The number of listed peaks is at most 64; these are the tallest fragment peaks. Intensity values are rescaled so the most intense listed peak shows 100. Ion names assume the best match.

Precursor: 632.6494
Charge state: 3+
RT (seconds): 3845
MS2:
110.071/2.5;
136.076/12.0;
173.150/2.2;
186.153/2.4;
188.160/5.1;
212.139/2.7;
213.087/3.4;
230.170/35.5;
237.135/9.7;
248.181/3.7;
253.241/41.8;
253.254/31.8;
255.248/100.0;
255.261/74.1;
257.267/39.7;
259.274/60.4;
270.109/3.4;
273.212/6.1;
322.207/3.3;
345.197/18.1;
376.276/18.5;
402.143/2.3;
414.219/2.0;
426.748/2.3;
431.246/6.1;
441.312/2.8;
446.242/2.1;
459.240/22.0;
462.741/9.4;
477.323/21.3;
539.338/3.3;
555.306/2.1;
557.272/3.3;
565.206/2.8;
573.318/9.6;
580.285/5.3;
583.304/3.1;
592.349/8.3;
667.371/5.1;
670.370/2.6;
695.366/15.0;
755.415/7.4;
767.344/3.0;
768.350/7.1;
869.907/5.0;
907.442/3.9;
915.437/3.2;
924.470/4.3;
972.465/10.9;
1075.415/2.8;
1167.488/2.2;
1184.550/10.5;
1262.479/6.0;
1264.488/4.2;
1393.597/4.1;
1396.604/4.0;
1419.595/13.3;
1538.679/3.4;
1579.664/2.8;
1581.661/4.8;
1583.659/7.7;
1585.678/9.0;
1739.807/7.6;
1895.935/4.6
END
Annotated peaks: {"y(1)": 376.276, "y(2)": 477.323, "y(3)": 592.349, "y(4)": 755.415, "y(5)": 915.437, "y(6)": 972.465, "y(8)": 1184.550, "b(1)": 345.197, "b(2)": 459.240, "b(6)": 924.470, "b(6)++": 462.741, "b(4)-NH3": 695.366, "b(6)-NH3": 907.442, "a(2)": 431.246, "precursor": 1895.935, "int(PDG)": 270.109, "Imm-Y": 136.076, "intact tag": 230.170}
Possible peptides: {"(tmt)-DNPRPDGC(cam)YDTK(tmt)": "secure, 99%"}
Mods: a TMT 6/10/11-plex tag on the N-terminus, carbamidomethylation on C8 and a TMT 6/10/11-plex tag on K12
Error: +0.8 ppm
Backbone bonds with an ion: 9 of 11
Precursor neutral mass: 1894.926 Da
Stretches of unproven order: P3-R4, P5-D6

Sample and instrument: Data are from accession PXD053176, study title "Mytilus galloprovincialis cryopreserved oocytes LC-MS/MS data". Source species: Mytilus galloprovincialis. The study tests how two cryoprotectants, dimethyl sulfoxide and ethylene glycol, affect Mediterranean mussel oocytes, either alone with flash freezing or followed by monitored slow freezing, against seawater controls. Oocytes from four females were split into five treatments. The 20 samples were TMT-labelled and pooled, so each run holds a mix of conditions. Sample details: material: oocytes; multiplexed conditions: seawater control, DMSO 1.5 M, ethylene glycol 1.5 M, each cryoprotectant with flash freezing or monitored slow freezing; fraction: 2. enzyme=trypsin. The instrument in this experiment was LTQ Orbitrap Elite.